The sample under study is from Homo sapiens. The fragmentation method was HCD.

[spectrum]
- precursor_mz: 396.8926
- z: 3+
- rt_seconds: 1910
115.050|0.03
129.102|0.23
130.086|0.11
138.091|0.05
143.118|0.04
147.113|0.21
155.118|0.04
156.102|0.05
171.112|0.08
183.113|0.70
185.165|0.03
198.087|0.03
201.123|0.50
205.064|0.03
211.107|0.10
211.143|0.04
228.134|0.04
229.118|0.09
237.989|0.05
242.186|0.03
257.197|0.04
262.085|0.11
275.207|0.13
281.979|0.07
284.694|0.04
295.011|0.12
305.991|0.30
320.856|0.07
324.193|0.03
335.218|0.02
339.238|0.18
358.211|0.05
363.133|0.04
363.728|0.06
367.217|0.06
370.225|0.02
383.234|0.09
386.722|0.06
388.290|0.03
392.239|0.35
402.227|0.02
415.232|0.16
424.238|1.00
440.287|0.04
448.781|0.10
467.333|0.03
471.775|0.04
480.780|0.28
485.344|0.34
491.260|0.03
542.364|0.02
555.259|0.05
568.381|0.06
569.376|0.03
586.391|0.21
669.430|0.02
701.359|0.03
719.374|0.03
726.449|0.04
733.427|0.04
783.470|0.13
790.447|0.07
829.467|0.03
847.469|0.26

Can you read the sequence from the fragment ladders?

Neutral precursor mass: 1187.656 Da, from m/z 396.8926 at charge 3+.

y ladder from the C-terminus, baseline water + proton = 19.018:
y1 147.113: +128.095 = K
y2 275.207: +128.094 = K
y3 388.290: +113.083 = L/I
y4 485.344: +97.054 = P
y5 586.391: +101.047 = T
y6 733.427: +147.036 = M(+15.99)
y7 790.447: +57.020 = G
y8 847.469: +57.022 = G
What remains between the final y ion and the whole peptide (MH+)? 341.19 = an unassigned stretch

What the steps support is {341.19}GGM(ox)TPLKK; they leave the rest open. L is written for L/I.

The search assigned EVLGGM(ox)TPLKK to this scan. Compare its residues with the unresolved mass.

EVL weighs 341.195, for the gap of 341.19.
Whole peptide: calculated 1187.658 Da, measured 1187.656.

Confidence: firm, 99%
Peak labels: 147.113 y1 +K | 275.207 y2 +K | 388.290 y3 +L | 485.344 y4 +P | 586.391 y5 +T | 733.427 y6 +M(ox) | 367.217 y6++ | 790.447 y7 +G | 847.469 y8 +G | 424.238 y8++ | 480.780 y9++ +L | 320.856 y9+++ | 229.118 b2 +EV | 129.102 y1-H2O | 130.086 y1-NH3 | 257.197 y2-H2O | 467.333 y4-H2O | 568.381 y5-H2O | 284.694 y5-H2O++ | 669.430 y6-CH4SO | 335.218 y6-CH4SO++ | 358.211 y6-H2O++ | 726.449 y7-CH4SO | 386.722 y7-H2O++ | 783.470 y8-CH4SO | 392.239 y8-CH4SO++ | 415.232 y8-H2O++ | 448.781 y9-CH4SO++ | 471.775 y9-H2O++ | 211.107 b2-H2O | 324.193 b3-H2O | 201.123 a2 | 115.050 internal-GG | 143.118 internal-LG-CO | 171.112 internal-LG | 205.064 internal-GM(ox) | 211.143 internal-PL | 228.134 internal-LGG | 242.186 internal-LK | 262.085 internal-GGM(ox) | 339.238 internal-PLK | 363.133 internal-GGM(ox)T | 440.287 internal-TPLK